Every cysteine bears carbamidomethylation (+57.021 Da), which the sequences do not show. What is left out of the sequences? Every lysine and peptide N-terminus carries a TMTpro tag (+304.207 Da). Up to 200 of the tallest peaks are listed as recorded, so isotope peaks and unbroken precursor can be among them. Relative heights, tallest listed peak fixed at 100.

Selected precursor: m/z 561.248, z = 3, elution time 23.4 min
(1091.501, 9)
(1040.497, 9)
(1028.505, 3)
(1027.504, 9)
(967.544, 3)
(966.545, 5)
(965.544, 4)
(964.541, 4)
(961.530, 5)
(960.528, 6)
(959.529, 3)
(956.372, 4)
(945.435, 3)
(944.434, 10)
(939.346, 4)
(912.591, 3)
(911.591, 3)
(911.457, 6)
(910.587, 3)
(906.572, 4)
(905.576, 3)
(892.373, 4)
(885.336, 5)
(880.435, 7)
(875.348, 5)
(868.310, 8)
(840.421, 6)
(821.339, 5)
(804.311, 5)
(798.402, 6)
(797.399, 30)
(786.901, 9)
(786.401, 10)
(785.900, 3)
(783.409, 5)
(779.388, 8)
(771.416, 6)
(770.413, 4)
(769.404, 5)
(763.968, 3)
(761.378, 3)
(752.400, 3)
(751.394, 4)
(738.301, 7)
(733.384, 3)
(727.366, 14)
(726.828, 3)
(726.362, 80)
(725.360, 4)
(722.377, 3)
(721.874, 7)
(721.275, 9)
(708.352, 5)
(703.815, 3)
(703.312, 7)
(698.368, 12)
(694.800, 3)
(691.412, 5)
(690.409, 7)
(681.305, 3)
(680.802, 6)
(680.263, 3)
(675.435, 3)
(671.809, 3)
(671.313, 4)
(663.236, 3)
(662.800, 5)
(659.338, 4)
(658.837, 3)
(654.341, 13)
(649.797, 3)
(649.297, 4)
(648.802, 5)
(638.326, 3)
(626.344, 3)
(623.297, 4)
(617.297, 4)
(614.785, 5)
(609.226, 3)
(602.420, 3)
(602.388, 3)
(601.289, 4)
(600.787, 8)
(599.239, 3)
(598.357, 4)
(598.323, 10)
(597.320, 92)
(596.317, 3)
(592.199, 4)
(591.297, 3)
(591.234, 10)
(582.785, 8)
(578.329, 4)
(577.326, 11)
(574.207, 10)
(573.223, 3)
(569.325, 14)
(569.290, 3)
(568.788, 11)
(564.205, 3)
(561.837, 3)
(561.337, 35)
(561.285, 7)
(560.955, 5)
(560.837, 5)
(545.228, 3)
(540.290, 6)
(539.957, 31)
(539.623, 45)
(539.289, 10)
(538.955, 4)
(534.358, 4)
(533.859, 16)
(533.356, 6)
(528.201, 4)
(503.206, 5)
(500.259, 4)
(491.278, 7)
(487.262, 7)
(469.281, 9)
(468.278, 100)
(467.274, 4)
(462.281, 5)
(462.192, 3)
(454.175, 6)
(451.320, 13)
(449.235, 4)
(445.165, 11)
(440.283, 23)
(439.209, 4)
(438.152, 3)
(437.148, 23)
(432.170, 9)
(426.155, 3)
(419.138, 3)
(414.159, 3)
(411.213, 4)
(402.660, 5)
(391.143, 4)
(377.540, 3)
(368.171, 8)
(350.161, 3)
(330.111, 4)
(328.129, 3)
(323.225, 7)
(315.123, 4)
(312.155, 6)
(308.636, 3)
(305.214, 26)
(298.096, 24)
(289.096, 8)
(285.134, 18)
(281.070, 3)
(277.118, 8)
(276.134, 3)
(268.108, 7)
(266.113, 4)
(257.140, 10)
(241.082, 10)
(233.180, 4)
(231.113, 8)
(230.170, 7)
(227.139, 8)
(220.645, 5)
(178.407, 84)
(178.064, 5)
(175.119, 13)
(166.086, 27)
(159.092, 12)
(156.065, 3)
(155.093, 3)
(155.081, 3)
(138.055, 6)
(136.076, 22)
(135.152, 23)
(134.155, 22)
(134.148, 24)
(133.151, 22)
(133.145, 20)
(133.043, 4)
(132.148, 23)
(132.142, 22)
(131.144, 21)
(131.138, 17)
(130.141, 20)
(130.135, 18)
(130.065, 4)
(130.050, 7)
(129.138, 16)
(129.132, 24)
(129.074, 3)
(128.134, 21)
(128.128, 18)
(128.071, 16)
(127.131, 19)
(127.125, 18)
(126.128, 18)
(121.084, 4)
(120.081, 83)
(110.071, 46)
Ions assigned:
b1	468.278
b2	597.320
immonium F	120.081
b3	726.362
immonium H	110.071
b4	797.399
y1	166.086
whole tag	305.214
internal HC	298.096
reporter ion	134.148
reporter ion	129.132
y3-NH3	437.148
reporter ion	135.152
reporter ion	132.148
a1	440.283
reporter ion	132.142
immonium Y	136.076
reporter ion	133.151
reporter ion	134.155
reporter ion	131.144
reporter ion	128.134
reporter ion	133.145
reporter ion	130.141
reporter ion	127.131
reporter ion	128.128
internal FH	285.134
reporter ion	130.135
reporter ion	127.125
reporter ion	126.128
reporter ion	131.138
reporter ion	129.138
b3 13C	727.366
a2	569.325
a3	698.368
internal FHC	445.165
b2 13C	598.323
y4-NH3	574.207
y4	591.234
b5	944.434
internal FH-CO	257.140
b6	1091.501
b1 13C	469.281
b6-CH4SO	1027.504
internal M(ox)FH	432.170
y5-NH3	721.275
b4-H2O	779.388
internal CQ	289.096
y2-NH3	277.118
y6-NH3	868.310
b5-CH4SO	880.435
y5	738.301
b4 13C	798.402
y3	454.175
b3-H2O	708.352
internal AM(ox)FH	503.206
y6-CH4SO	821.339
b7 2+	614.785
y6	885.336
a4	769.404
a4 13C	770.413
y7-NH3	939.346
internal M(ox)FHC	592.199
y7-CH4SO	892.373
y7	956.372
immonium F 13C	121.084
immonium C(cam)	133.043
y2-H2O	276.134
b8 2+	694.800
b6-CH4SO 13C	1028.505
b5 13C	945.435
internal HCQ	426.155
y4-H2O	573.223
y3-NH3 13C	438.152
Best hit: YEEAM(ox)FHCQF
ID confidence: very high, 99%
Calculated mass: 1680.7237 Da | Matched intensity: 60% | Bonds covered: 9 of 9 | Protein match: Inactive tyrosine-protein kinase 7 (PTK7, Q13308) | Protein positions: 239-248 | Measured neutral mass: 1680.722 Da | Termini: one end was not made by the enzyme

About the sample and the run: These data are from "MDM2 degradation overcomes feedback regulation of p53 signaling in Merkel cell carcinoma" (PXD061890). This sample is of Homo sapiens origin. Proteins were proteolysed with trypsin. The instrument was Orbitrap Fusion Lumos, and the fragmentation method was HCD.